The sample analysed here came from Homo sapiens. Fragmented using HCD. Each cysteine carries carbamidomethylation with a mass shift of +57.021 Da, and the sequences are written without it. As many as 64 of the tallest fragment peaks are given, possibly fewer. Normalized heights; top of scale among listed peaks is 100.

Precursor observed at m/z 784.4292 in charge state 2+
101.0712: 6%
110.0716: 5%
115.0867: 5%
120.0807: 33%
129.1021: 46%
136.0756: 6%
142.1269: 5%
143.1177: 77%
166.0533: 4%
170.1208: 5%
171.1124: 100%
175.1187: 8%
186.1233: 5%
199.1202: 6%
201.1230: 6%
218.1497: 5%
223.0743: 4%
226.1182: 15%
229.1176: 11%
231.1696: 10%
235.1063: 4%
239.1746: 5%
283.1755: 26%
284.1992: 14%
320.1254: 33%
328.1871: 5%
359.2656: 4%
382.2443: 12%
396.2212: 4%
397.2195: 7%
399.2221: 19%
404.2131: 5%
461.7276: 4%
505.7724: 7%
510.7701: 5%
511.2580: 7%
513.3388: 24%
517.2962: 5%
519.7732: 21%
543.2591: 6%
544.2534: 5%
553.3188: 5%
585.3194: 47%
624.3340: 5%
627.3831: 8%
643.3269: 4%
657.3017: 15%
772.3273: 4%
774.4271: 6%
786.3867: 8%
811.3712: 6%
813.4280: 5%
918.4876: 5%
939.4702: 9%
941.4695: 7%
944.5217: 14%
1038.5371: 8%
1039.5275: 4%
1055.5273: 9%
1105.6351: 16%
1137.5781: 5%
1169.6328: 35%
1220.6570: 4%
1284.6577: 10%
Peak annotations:
imm(Q): 101.0712
a2: 143.1177
b2: 171.1124
GK internal: 186.1233
LD-CO internal: 201.1230
PQ internal: 226.1182
LD internal: 229.1176
y2: 231.1696
PGK internal: 283.1755
b3: 284.1992
VLD internal: 328.1871
y3: 359.2656
PGKV internal: 382.2443
PQGL internal: 396.2212
NPGK internal: 397.2195
b4: 399.2221
y5: 513.3388
PQGLM[Oxidation] internal: 543.2591
y11-CH4SO++: 553.3188
y11++: 585.3194
b6: 624.3340
y6: 627.3831
PQGLM[Oxidation]N internal: 657.3017
b9: 941.4695
y9: 944.5217
b10: 1055.5273
y11-CH4SO: 1105.6351
y11: 1169.6328
y12-CH4SO: 1220.6570
y12: 1284.6577
Best match: AVLDPQGLM[Oxidation]NPGKVL
Confidence: 99%
PTMs: oxidation on M9
Theoretical neutral mass: 1566.8440 Da
Precursor mass error: -0.1 ppm
Backbone bonds with an ion: 8 of 14
Protein: Probable D-lactate dehydrogenase, mitochondrial (LDHD, Q86WU2)
Position in protein: 493-507
Residues whose order the peaks leave open: A1-V2, P5-Q6, G7-M9, P11-G12, V14-L15